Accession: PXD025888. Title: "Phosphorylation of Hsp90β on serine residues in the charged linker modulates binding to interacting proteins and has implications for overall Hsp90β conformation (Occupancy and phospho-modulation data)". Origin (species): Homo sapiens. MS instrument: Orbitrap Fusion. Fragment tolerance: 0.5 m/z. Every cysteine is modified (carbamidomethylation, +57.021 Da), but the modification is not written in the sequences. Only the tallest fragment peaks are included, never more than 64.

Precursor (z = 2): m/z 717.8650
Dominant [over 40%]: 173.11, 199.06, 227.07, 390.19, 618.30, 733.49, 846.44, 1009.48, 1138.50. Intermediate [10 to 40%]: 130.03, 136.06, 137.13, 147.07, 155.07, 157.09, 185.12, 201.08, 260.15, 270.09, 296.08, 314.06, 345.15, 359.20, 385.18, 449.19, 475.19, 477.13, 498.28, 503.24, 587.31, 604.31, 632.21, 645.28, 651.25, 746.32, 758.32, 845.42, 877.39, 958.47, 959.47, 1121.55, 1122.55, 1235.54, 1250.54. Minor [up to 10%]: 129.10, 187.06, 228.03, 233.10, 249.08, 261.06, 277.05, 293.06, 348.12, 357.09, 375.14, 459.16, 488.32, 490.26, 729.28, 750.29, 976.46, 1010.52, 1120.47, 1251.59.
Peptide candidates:
1. SPEYLSLFIDDK[Label:13C(6)15N(2)]: 0.99
Mods: a heavy SILAC label on K12 | Elemental formula: C60[13C]6H99N11[15N]2O22 | Error: -1.1 ppm | Share of listed intensity explained: 30% | Bond coverage: 10 of 11 | Order taken from the database: S1-P2
Explained peaks:
mz,ion
155.07,y1
270.09,y2
385.18,y3
498.28,y4
645.28,y5
758.32,y6
845.42,y7
958.47,y8
1121.55,y9
1250.54,y10
185.12,b2
314.06,b3
477.13,b4
296.08,b3-H2O
459.16,b4-H2O
157.09,a2
449.19,a4
136.06,imm Y
959.47,y8 13C
1122.55,y9 13C
1251.59,y10 13C